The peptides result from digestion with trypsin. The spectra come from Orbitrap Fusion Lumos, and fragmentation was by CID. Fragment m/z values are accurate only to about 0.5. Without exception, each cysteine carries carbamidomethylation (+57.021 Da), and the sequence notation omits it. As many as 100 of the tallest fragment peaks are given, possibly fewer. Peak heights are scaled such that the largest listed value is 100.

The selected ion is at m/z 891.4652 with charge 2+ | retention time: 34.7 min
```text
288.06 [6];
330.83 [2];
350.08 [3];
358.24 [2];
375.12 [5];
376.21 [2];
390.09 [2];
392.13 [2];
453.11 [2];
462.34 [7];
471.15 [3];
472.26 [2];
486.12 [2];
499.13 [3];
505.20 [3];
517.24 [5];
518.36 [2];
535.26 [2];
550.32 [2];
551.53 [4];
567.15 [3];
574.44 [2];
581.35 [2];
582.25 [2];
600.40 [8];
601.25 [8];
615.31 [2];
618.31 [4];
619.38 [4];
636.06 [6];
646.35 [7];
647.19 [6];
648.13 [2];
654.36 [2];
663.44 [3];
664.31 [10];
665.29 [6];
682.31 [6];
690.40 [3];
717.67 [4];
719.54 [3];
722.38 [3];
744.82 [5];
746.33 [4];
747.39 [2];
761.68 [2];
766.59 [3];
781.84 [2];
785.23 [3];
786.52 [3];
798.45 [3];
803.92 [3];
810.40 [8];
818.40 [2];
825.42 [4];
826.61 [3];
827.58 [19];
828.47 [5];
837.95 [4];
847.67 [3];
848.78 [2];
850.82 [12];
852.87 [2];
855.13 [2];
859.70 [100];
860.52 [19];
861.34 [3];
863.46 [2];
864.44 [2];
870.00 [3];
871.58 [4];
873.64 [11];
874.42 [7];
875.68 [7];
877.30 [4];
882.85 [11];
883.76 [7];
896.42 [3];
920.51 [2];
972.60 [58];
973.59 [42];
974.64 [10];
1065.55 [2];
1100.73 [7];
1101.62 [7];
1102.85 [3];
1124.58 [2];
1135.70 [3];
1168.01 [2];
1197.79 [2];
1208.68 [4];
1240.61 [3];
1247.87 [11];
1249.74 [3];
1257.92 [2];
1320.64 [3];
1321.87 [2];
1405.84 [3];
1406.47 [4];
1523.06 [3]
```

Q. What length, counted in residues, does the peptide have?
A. Residues: 18.

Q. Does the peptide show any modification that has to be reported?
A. Yes. What should be reported: oxidation on M4.

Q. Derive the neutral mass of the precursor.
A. First m/z − 1.00728, then × 2: 1780.916 Da.

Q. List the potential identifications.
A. TGAM[+15.9949]GTFKPGTAALSISR (prob. 0.99)

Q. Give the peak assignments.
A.
* 462.34 = y4
* 646.35 = y6
* 972.60 = y10
* 1100.73 = y11
* 1247.87 = y12
* 1405.84 = y14
* 535.26 = b6
* 682.31 = b7
* 810.40 = b8
* 1065.55 = b11
* 1320.64 = b14
* 358.24 = y3-NH3
* 517.24 = b6-H2O
* 664.31 = b7-H2O
* 654.36 = a7
* 882.85 = prec-H2O^2
* 518.36 = b6-H2O 13C
* 973.59 = y10 13C

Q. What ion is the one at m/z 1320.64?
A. It is b14 at m/z 1320.64: the first 14 residues (TGAMGTFKPGTAAL), charge 1+.